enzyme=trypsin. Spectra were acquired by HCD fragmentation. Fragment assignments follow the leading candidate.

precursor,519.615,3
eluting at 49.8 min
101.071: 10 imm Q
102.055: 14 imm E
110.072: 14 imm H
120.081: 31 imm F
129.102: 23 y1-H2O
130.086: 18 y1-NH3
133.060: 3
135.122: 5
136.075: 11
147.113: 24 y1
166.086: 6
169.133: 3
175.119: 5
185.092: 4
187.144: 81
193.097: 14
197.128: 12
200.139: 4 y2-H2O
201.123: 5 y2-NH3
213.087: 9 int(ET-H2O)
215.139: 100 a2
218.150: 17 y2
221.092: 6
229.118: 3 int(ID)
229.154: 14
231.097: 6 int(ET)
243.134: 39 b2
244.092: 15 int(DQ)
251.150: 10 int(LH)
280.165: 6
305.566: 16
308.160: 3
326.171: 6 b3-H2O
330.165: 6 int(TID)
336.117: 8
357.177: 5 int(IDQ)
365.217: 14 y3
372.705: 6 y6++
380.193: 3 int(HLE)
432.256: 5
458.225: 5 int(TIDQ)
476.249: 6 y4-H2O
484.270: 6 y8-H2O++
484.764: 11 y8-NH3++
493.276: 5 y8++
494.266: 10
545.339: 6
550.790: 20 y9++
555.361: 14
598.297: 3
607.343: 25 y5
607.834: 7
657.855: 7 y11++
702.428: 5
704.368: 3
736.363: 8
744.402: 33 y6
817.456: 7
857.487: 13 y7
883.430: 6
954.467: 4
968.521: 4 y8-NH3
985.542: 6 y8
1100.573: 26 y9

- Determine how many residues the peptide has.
  A total of 13 residues.

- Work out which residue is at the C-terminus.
  That is lysine (K).

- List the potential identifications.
  LETIDQLHLEFAK - confident

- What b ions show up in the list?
  b2.

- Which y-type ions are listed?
  y1, y2, y3, y5, y6, y7, y8, y9 and y11.